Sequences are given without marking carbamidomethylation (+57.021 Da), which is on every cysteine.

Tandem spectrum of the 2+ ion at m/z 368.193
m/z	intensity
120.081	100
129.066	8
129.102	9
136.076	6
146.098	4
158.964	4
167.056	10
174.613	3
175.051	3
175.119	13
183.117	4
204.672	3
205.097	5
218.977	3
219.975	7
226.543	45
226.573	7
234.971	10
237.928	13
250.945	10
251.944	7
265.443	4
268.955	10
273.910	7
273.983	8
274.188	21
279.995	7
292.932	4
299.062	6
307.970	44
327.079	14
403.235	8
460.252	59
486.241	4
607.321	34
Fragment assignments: y1 (175.119), y2 (274.188), y3 (403.235), y4 (460.252), y5 (607.321), b2 (129.066), internal FG (205.097), F immonium (120.081)
Assignment: GAFGEVR
Match probability: 99%
Backbone bonds with an ion: 5 of 6
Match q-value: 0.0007
Neutral mass: 734.371 Da

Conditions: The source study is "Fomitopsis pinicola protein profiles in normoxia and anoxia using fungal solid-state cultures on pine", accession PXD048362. The sample under study is from Fomitopsis pinicola. The protein sample was treated with trypsin for digestion. Spectra from Orbitrap Exploris 480.